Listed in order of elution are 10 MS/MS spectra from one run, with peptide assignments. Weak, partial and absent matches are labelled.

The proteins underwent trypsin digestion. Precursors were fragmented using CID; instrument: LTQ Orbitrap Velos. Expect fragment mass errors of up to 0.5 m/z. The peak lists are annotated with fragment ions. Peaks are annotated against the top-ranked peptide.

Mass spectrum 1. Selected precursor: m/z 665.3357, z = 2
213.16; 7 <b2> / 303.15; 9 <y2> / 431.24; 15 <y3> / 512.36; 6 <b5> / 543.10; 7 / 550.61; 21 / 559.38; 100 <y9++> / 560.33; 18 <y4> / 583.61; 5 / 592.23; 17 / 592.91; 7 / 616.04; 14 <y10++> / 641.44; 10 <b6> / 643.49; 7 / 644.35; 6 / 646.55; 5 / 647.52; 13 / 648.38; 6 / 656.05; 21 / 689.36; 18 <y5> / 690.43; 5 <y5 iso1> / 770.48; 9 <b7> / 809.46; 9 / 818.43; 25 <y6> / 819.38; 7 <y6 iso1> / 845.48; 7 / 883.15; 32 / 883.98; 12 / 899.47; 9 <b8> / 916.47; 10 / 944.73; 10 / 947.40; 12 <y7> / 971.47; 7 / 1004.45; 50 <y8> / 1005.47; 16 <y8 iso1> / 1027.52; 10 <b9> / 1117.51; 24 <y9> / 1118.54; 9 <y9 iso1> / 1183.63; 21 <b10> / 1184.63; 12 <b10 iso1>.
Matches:
1. VLLGEEEEQRQ	0.99
Formula: C55H92N16O22
Cleavages seen: 10 of 10
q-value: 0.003
Specificity: one end was not made by the enzyme

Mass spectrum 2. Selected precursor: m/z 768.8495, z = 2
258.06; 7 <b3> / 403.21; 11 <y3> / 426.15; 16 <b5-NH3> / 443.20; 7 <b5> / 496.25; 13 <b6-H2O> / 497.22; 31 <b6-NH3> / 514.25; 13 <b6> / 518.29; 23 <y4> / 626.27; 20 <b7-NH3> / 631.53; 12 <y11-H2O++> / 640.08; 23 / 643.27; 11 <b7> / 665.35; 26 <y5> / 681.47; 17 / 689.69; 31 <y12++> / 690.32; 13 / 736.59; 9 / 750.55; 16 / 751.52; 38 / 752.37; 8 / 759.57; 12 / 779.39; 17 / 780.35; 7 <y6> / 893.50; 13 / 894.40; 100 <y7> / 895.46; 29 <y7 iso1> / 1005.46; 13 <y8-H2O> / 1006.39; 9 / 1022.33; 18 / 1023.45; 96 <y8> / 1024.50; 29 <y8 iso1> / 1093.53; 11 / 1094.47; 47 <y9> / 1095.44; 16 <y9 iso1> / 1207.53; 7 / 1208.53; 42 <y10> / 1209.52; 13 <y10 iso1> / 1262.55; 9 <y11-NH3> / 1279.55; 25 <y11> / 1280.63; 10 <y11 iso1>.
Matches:
1. SAVANAENN(deam)FDLDR	0.50
2. SAVANAEN(deam)NFDLDR	0.50
Localization is not certain.

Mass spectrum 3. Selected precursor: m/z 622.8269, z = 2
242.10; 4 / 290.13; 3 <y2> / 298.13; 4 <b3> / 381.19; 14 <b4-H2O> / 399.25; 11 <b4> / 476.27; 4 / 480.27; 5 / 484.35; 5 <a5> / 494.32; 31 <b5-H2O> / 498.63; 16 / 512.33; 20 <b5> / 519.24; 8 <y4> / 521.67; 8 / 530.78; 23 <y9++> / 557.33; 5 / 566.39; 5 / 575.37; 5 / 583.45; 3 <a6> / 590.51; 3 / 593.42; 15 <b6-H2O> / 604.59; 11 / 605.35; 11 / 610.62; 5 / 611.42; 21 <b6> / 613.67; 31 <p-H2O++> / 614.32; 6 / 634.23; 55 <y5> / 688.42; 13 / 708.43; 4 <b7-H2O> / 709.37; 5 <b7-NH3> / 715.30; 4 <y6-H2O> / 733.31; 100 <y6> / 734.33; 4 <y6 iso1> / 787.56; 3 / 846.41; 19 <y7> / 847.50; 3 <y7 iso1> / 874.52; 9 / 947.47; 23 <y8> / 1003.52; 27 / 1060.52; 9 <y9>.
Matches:
1. AILTLVN(deam)NDDR	0.95
Formula: C52H89N15O20
Cleavages seen: 7 of 10
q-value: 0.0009

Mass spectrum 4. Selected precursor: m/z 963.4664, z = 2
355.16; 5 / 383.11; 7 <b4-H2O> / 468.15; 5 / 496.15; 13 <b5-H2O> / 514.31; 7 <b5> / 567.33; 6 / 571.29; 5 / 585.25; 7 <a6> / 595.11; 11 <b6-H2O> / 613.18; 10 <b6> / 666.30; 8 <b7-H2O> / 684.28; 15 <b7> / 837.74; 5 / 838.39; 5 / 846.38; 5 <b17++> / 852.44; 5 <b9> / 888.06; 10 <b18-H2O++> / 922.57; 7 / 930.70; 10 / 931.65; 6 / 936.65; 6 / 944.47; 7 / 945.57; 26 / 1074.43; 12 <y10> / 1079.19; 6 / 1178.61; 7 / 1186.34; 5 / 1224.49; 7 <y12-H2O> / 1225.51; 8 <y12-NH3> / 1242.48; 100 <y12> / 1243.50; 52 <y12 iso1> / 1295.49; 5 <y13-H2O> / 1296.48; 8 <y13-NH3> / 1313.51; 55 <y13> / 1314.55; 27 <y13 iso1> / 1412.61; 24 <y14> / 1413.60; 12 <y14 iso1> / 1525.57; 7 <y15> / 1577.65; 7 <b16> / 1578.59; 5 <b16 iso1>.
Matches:
1. EGDVIVAPAGSIM(ox)HLANTD	0.90
Formula: C81H132N22O30S
Cleavages seen: 7 of 18
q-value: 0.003
Specificity: one end was not made by the enzyme

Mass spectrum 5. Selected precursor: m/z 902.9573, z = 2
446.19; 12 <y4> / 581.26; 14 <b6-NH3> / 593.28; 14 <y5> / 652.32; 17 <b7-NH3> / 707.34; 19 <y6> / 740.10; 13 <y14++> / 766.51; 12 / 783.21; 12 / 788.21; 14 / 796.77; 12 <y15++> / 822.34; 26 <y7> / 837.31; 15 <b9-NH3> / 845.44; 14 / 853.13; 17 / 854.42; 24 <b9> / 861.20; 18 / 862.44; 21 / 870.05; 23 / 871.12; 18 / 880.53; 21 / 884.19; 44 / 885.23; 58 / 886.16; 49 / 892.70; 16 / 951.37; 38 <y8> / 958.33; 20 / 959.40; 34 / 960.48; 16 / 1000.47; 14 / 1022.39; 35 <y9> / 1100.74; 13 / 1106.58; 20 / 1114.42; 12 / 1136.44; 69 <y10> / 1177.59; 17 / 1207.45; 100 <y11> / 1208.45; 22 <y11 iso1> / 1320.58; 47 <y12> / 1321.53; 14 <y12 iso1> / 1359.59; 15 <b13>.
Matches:
1. VLNSAIANAEN(deam)NFGLEK	0.85
2. VLNSAIANAENN(deam)FGLEK	0.15
Localization is not certain.
Formula: C78H125N21O28
Cleavages seen: 11 of 16
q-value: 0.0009

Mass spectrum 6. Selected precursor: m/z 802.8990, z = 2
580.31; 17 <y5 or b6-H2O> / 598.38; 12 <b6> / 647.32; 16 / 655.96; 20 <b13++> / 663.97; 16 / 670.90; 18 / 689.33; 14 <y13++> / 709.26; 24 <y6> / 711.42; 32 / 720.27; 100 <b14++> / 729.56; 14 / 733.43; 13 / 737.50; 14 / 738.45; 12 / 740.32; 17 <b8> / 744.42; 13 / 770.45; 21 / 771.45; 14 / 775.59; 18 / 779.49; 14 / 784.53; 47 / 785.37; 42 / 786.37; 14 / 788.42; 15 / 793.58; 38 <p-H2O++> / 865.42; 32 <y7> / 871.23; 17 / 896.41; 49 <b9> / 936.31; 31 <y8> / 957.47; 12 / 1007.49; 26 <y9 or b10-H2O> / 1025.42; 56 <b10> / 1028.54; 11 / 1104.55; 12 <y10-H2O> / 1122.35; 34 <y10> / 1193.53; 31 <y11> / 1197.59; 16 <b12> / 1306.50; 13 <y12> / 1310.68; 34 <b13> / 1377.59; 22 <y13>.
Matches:
1. VQALADAAREN(deam)GLEF	0.90
Formula: C69H109N19O25
Cleavages seen: 12 of 14
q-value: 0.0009

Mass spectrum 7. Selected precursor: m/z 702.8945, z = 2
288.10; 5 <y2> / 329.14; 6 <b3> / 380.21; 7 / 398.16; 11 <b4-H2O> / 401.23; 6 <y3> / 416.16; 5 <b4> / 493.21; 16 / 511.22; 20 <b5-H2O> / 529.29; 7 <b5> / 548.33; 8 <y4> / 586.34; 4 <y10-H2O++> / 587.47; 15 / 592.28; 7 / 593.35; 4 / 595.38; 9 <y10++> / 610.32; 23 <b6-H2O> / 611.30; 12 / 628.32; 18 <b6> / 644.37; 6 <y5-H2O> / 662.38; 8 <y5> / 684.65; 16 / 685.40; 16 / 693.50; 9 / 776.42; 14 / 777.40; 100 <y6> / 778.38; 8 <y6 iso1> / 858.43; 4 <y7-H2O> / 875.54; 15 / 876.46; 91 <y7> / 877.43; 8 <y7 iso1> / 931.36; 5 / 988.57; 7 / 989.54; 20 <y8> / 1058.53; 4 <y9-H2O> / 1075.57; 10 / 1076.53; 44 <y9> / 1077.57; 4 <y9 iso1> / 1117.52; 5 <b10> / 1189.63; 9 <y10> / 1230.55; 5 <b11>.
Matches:
1. NTLSLVN(deam)NFIIR	0.95
Formula: C63H105N17O19
Cleavages seen: 10 of 11
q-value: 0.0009

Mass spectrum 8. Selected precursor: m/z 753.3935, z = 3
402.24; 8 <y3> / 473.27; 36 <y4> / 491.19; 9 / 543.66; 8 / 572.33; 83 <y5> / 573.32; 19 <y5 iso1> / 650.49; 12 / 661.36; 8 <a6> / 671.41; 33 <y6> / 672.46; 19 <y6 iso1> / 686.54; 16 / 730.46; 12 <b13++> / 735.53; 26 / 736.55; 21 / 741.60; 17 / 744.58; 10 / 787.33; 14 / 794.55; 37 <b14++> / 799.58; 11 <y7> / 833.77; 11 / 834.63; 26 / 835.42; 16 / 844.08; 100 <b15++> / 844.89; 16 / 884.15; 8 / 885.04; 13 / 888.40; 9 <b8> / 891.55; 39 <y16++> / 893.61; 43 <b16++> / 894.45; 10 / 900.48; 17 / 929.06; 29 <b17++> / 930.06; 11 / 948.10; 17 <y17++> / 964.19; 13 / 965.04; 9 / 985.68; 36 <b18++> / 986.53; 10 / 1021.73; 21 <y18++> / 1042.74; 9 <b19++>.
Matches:
1. SEFIDPAKLDLDDQVVAINR	0.99
Formula: C99H160N26O34
Cleavages seen: 11 of 19
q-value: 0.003
Specificity: one end was not made by the enzyme

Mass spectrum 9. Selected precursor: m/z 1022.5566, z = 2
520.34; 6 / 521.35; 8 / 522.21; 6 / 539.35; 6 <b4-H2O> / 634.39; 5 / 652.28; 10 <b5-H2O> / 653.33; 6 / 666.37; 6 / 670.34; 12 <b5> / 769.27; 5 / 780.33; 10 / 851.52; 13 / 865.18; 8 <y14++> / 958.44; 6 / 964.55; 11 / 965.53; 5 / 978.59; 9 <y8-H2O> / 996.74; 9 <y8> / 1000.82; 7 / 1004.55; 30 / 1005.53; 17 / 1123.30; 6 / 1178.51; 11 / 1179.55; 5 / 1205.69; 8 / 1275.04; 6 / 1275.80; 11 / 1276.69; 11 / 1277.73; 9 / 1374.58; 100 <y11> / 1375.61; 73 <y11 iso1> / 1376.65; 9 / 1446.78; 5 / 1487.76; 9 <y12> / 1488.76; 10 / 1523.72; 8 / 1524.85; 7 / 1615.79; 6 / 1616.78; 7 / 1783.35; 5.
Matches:
1. WEKILLQHSGSYKLWR	0.45
2. EILN(deam)QAVADLTQ(deam)LIMITR	0.05
The evidence is split between these peptides.

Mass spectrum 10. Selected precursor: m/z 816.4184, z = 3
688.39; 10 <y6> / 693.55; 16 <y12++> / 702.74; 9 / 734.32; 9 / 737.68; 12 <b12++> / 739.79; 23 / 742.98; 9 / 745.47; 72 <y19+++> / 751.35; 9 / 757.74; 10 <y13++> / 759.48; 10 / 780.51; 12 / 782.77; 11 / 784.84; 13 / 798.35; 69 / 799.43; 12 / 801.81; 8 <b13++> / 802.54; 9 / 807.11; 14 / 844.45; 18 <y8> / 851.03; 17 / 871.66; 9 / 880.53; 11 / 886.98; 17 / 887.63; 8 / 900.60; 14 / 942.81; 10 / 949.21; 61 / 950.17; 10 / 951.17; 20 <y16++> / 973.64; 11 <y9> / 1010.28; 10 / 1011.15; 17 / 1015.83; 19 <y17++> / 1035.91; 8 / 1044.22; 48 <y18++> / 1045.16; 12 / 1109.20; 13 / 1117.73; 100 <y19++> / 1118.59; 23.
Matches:
1. VLFGEEEEQRQQEGVIVELSK picked at isotope +1	0.45
2. VLFGEEEEQ(deam)RQQEGVIVELSK	0.15
3. VLFGEEEEQRQ(deam)QEGVIVELSK	0.10
4. VLFGEEEEQRQQ(deam)EGVIVELSK	0.10